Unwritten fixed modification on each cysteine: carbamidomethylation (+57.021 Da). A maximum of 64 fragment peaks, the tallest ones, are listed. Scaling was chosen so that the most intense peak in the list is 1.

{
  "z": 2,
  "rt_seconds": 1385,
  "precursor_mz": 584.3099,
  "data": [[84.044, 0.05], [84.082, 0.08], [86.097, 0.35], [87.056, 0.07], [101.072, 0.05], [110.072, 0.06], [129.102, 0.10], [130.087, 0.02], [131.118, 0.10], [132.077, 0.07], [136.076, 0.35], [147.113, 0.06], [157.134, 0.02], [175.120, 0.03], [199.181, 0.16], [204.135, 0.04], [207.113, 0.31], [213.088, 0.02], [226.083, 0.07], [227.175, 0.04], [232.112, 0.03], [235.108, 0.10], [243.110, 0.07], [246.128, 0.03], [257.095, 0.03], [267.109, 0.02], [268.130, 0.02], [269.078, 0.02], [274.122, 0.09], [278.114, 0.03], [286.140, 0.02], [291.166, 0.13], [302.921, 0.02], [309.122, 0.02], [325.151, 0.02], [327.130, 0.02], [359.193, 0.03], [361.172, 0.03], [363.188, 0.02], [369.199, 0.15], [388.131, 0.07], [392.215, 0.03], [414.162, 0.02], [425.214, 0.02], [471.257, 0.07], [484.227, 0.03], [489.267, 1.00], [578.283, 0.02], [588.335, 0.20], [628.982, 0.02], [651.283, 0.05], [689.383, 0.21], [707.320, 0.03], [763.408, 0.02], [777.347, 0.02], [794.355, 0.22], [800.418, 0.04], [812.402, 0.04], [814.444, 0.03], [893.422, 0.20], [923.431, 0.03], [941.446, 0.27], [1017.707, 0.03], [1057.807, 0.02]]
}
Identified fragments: {"y1 +R": 175.120, "y3 +HG": 369.199, "y4 +D": 484.227, "y6^2 +QI": 363.188, "y7 +S": 812.402, "y8 +E": 941.446, "b2 +II": 227.175, "y8-18": 923.431, "a2": 199.181, "imm E-18": 84.044, "imm L/I": 86.097, "imm Q": 101.072, "imm H": 110.072}
Candidate: IIESQIDHGR
Confidence in the match: confident, 99%
Mods: none
Calculated monoisotopic mass: 1166.6044 Da
Error: +0.7 ppm
Backbone bonds with an ion: 6 of 9
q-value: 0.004
Protein match: Translation initiation factor IF-2 (infB, A0AAE6IRQ9)
Neutral mass: 1166.605 Da
Order taken from the database: Q5-I6, H8-G9
Probably co-isolated: AYNQTVPTSGK (2+), giving y1 147.113, y2 204.135, b2 235.108, y3 291.166, y4 392.215, y5 489.267, y6 588.335, y7 689.383

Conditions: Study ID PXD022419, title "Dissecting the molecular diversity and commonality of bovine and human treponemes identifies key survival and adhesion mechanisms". Sample conditions: organism: Treponema phagedenis; material: cell pellet. Digestion: trypsin. Instrument = Q Exactive.